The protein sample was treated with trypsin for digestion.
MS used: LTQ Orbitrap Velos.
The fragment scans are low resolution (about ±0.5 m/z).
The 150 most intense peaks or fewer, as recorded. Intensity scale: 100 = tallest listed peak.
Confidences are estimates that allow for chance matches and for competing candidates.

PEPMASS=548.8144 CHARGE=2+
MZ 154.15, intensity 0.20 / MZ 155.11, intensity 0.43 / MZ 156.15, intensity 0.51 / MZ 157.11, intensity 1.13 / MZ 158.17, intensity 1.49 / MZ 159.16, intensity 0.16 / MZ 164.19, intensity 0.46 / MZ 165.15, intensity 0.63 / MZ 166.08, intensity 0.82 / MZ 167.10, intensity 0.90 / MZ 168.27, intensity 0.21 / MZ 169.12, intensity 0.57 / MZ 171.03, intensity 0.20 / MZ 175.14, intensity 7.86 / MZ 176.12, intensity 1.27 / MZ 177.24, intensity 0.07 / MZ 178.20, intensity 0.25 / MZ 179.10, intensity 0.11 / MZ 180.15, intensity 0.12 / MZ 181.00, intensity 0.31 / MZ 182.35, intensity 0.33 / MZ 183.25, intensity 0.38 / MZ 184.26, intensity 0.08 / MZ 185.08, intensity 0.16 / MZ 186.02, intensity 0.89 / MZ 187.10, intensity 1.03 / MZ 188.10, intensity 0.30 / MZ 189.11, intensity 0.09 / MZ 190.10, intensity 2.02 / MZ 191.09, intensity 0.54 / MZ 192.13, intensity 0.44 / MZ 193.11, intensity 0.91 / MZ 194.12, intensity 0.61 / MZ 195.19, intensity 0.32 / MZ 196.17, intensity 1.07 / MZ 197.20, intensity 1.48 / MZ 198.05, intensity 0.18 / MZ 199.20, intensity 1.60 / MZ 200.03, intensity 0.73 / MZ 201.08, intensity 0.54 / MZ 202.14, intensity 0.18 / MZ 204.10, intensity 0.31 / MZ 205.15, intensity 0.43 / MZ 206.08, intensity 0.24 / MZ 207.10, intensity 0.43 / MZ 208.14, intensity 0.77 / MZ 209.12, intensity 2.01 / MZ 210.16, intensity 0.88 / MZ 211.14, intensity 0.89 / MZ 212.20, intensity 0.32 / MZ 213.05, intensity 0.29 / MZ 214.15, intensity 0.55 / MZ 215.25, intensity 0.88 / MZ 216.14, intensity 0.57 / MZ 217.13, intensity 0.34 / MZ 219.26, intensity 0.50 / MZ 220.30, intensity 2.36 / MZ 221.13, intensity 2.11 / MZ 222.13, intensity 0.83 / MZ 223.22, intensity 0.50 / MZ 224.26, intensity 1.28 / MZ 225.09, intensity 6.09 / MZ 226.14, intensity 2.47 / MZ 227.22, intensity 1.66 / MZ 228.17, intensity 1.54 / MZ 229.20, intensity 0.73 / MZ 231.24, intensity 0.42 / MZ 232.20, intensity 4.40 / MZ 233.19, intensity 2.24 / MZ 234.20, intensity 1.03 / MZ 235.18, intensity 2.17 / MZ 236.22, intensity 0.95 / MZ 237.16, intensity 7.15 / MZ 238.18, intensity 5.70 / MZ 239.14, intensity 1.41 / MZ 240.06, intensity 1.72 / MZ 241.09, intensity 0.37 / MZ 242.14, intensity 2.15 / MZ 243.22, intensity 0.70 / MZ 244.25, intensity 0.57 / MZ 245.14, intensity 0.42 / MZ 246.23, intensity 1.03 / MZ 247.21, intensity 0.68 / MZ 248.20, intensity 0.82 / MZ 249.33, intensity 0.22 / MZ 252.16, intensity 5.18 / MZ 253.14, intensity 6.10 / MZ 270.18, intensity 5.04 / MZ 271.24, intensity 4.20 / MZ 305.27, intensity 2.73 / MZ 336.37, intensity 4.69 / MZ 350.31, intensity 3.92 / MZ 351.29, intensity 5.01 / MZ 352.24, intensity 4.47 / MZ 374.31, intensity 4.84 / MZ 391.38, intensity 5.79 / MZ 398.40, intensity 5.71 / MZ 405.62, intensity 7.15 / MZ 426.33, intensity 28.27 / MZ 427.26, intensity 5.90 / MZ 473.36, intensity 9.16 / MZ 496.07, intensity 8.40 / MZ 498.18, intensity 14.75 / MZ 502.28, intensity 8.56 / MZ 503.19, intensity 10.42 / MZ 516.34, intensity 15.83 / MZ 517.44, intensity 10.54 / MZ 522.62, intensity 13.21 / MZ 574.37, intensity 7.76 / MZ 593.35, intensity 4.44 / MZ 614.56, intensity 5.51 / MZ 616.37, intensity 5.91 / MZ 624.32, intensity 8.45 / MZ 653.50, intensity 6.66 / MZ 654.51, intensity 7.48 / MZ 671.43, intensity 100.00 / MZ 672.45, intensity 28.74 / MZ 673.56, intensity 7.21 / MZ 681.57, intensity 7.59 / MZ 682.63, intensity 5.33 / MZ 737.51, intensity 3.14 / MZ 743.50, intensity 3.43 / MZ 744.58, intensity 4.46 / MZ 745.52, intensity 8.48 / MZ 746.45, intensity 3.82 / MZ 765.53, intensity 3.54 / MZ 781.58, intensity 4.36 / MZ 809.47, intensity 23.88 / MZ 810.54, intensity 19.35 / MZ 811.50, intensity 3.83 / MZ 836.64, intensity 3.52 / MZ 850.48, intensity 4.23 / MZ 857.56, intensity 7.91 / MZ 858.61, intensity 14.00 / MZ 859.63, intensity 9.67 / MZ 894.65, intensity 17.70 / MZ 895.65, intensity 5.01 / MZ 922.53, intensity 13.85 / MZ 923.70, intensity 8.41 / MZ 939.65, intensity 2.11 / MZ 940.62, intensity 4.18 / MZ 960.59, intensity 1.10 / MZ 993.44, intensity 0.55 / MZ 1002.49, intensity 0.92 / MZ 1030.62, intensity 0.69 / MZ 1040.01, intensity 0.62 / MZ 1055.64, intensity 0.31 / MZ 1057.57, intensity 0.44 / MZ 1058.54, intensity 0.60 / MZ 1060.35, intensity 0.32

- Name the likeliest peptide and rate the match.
  [Formyl]-QLRPTGQLR
Probability: 0.90
Alternative assignments: none found

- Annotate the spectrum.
  175.14 y1
237.16 y4(2+)
242.14 a2
252.16 b2-H2O
253.14 b2-NH3
426.33 b3
427.26 b3+i
473.36 y4
574.37 y5
624.32 b5
671.43 y6
672.45 y6+i
809.47 b7
922.53 b8
923.70 b8+i
940.62 y8

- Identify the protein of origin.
  SH3 and PX domain-containing protein 2A (SH3PXD2A, Q5TCZ1), residues 781 to 789.

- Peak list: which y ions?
  y1, y4, y5, y6 and y8.